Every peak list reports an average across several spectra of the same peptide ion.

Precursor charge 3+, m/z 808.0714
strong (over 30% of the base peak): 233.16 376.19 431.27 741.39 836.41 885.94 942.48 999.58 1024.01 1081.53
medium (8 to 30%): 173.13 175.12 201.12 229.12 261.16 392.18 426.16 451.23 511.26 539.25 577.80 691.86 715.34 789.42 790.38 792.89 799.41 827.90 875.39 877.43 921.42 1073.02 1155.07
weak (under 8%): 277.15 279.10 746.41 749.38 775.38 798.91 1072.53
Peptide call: IFDYLVSSDVEHRDVTDKQR - confident, 99%
Monoisotopic mass: 2421.1925 Da; Intensity explained: 78%; Backbone bonds with an ion: 13 of 19; Source protein: Beta-1,6-galactofuranosyltransferase WbbI (wbbI, P37749); Organism: Escherichia coli; Residues whose order the peaks leave open: V10-E11, H12-D14, V15-D17, K18-Q19
Ion assignments: 173.13 internal VT-CO, 175.12 y1, 201.12 internal VT, 229.12 internal VE, 233.16 a2, 261.16 b2, 277.15 internal YL, 279.10 internal DY, 376.19 b3, 392.18 internal DYL, 426.16 internal FDY, 431.27 y3, 511.26 a4, 539.25 b4, 577.80 y9++, 691.86 y11++, 746.41 y6, 749.38 y12++, 792.89 y13++, 827.90 y14-NH3++, 836.41 y14++, 877.43 y15-NH3++, 885.94 y15++, 942.48 y16++, 1024.01 y17++, 1072.53 y18-H2O++, 1073.02 y18-NH3++, 1081.53 y18++, 1155.07 y19++

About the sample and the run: Sample species: Escherichia coli. Fragmentation type: HCD.